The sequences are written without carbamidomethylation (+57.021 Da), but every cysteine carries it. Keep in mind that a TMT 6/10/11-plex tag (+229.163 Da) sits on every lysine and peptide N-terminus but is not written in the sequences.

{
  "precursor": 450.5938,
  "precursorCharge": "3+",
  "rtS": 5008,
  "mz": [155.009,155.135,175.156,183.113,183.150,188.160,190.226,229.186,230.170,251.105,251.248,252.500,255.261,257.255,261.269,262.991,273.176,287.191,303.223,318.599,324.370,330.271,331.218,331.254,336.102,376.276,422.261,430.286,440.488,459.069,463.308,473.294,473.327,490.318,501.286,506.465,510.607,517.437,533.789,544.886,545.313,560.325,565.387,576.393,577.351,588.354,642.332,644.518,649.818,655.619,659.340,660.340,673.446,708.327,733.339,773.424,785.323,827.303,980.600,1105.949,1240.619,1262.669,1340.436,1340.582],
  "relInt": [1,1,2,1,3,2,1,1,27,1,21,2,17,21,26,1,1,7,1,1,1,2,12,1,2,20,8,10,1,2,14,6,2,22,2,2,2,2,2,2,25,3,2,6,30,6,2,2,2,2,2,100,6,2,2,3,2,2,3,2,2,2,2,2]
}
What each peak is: {"376.276": "y1 +K", "490.318": "y2 +N", "577.351": "y3 +S", "331.218": "b1 +T", "430.286": "b2 +V", "545.313": "b3 +D", "660.340": "b4 +D", "773.424": "b5 +L", "473.294": "y2-NH3", "560.325": "y3-NH3", "642.332": "b4-H2O", "303.223": "a1", "230.170": "tag ion"}
Top hit: TVDDLSNK (prob. 99%)
Modifications: only the fixed ones
Chemical formula: C52[13C]8H102N12[15N]2O20
Error: -0.6 ppm
Share of listed intensity explained: 56%
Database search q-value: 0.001
Source protein: Uncharacterized protein (MGAL_10B077567, A0A8B6HIW0)
Measured neutral mass: 1348.760 Da
Residues whose order the peaks leave open: none

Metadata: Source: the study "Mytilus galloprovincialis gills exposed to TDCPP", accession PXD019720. The sample derives from Mytilus galloprovincialis. Recorded for this sample: run type: fraction series; material: gills; mixed conditions: control, solvent control (acetone) and TDCPP 10 µg/L at 7 and 28 days; extract: high pH reversed-phase peptide fraction; fraction: fraction 3. Digestion was done with trypsin. Which instrument? LTQ Orbitrap Elite.